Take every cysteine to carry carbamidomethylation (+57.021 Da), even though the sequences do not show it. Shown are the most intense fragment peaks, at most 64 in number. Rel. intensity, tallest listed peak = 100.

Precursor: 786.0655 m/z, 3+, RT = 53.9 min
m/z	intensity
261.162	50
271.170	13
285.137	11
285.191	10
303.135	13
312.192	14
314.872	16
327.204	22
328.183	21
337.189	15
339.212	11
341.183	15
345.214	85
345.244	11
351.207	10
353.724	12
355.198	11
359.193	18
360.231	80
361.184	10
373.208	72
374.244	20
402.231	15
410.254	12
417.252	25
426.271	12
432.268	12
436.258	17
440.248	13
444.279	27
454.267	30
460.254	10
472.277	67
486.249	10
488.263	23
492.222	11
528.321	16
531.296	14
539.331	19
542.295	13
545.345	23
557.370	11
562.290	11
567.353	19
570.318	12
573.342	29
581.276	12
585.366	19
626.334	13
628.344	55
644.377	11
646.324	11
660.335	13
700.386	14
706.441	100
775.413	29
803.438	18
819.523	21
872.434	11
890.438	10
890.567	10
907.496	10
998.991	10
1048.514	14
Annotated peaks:
351.21: y3 +FGK
488.26: y4 +H
998.99: y18^2
1048.51: y19^2 +V
261.16: b2 +IF
360.23: b3 +V
417.25: b4 +G
573.34: b6 +GV
644.38: b7 +A
545.35: a6
Rank 1: IFVGGVAWETTEESFSKHFGK
Conf.: 90%
Modifications: none; Molecular formula: C110H158N26O32; Monoisotopic mass: 2355.1535 Da; Matched intensity: 20%; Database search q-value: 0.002; Observed mass: 2355.175 Da

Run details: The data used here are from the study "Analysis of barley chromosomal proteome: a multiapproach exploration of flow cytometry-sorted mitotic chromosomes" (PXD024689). The sample originates from Hordeum vulgare. The peptides result from digestion with trypsin. MS used: maXis.